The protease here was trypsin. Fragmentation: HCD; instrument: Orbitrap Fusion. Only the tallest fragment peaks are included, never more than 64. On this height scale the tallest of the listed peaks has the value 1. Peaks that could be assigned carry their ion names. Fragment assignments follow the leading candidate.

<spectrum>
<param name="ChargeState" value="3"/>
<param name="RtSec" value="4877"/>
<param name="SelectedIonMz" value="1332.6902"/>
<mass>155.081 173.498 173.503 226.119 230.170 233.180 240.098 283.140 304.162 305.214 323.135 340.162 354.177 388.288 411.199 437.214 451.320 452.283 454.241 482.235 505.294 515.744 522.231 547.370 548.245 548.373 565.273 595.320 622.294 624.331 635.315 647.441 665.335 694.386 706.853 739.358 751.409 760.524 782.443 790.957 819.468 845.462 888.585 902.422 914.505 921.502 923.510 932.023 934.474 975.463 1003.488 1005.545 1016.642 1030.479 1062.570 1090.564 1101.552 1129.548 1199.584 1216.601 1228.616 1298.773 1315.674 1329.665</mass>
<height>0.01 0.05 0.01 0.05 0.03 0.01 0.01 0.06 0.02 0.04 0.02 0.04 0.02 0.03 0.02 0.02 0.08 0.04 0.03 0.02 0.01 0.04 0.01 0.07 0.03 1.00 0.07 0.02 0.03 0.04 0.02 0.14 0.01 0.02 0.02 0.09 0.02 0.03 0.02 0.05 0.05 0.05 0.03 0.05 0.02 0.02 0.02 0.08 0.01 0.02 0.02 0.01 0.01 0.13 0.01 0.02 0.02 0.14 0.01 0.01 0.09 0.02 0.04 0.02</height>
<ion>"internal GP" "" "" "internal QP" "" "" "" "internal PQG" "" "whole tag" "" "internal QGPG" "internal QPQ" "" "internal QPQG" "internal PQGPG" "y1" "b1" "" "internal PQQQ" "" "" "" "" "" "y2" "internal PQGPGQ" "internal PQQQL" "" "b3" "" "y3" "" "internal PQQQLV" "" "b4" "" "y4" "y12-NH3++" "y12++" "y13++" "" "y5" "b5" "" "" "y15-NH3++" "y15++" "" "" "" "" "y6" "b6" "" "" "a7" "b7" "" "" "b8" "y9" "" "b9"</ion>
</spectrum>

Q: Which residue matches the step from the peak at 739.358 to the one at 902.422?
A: The interval measures 163.064 and matches tyrosine (Y), residue mass 163.063.

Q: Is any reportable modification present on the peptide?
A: Yes, report a TMTpro tag on the N-terminus and a TMTpro tag on K33.

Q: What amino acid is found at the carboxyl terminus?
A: It is lysine (K).

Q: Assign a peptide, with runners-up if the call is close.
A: [TMTpro]-FGDDYQVVTTSSSGSGLQPQGPGQGPQQQLVPK[TMTpro] (0.99)